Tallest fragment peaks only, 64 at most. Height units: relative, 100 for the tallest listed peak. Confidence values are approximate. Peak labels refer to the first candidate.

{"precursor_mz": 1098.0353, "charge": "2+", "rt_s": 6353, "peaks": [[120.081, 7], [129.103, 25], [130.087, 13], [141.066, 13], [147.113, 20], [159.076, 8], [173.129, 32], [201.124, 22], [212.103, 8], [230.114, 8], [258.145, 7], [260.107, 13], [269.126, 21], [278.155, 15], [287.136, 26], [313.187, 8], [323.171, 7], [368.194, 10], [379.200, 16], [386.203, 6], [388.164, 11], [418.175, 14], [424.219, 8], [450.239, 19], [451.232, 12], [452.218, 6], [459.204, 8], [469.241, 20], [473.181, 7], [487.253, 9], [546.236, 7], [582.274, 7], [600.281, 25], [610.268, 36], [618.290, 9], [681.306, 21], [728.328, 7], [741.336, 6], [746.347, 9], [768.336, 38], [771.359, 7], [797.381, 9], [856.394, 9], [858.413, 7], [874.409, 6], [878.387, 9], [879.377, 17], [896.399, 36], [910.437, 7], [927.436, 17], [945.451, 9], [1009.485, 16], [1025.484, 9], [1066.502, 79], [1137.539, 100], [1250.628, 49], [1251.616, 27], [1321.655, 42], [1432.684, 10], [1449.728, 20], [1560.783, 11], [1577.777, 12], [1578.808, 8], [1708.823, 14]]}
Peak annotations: {"129.10": "y1-H2O", "130.09": "y1-NH3", "141.07": "int. GT-H2O", "147.11": "y1", "159.08": "int. GT", "173.13": "a2", "201.12": "b2", "212.10": "int. TQ-H2O", "230.11": "int. TQ", "258.15": "b3", "260.11": "int. QM", "269.13": "int. GTQ-H2O", "278.16": "y2", "287.14": "int. GTQ", "313.19": "int. QAI", "379.20": "y3", "386.20": "int. VGTQ", "388.16": "int. QMQ", "418.18": "int. GTQM", "450.24": "y4", "459.20": "int. MQQA", "469.24": "b5-H2O", "487.25": "b5", "600.28": "b6-H2O", "610.27": "y5", "618.29": "b6", "681.31": "y6", "728.33": "b7-H2O", "746.35": "b7", "768.34": "y7", "856.39": "b8-H2O", "874.41": "b8", "878.39": "y8-H2O", "879.38": "y8-NH3", "896.40": "y8", "910.44": "y17-NH3(2+)", "927.44": "b9-H2O", "945.45": "b9", "1009.49": "y9", "1066.50": "y10", "1137.54": "y11", "1250.63": "y12", "1321.66": "y13", "1432.68": "y14-NH3", "1449.73": "y14", "1577.78": "y15", "1708.82": "y16"}
What it could be:
1. TVGTQMQQAIAGIQSAC[Carbamidomethyl]ATMK (confidence 0.90)
2. TVGQTMQQAIAGIQSAC[Carbamidomethyl]ATMK (confidence 0.05)
Modifications: carbamidomethylation on C17; Chemical formula: C89H155N27O31S3; Precursor error: +0.7 ppm; Bond coverage: 18 of 20; Observed mass: 2194.056 Da; Order not fixed by the main ion series: T1-V2, T4-Q5

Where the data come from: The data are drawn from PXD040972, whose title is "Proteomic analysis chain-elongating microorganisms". Digestion was done with trypsin. The instrument was Q Exactive, and the fragmentation method was HCD.